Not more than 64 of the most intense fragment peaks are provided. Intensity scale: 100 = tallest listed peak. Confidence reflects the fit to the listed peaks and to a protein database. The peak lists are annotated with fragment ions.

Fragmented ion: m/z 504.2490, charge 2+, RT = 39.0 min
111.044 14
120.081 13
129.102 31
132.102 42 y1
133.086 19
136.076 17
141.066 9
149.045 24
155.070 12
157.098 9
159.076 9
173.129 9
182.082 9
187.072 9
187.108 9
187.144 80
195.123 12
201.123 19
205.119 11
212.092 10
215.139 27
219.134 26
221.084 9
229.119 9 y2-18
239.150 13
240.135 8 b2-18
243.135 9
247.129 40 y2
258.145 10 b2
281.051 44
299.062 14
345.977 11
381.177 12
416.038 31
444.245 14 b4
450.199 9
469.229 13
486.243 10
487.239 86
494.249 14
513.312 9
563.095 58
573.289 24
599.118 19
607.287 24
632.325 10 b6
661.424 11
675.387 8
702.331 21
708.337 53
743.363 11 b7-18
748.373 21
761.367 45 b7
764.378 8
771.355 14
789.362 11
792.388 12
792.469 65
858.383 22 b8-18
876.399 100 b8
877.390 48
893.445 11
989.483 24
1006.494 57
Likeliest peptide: KESVSTEDL [confident]
Molecular formula: C41H70N10O19 | Calculated monoisotopic mass: 1006.4819 Da | Precursor mass error: +1.6 ppm | Intensity explained: 21% | From protein: RE1-silencing transcription factor (REST, Q13127) | Position in protein: 852-860 | Taxon: Homo sapiens | Neutral mass: 1006.483 Da

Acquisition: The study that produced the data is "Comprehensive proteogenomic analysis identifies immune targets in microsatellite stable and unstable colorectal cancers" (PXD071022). The sample material stems from Homo sapiens. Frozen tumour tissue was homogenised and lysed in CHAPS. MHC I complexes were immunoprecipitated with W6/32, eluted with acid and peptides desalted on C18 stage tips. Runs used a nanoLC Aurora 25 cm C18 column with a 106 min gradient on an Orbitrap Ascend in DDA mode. Experimental condition: material: primary tumor tissue (colon); clinical group: colorectal adenocarcinoma; extract: HLA class I peptides (W6/32 immunoprecipitation). Was there a digestion step? No, the peptides were measured without protease treatment. Spectrometer: Orbitrap Ascend.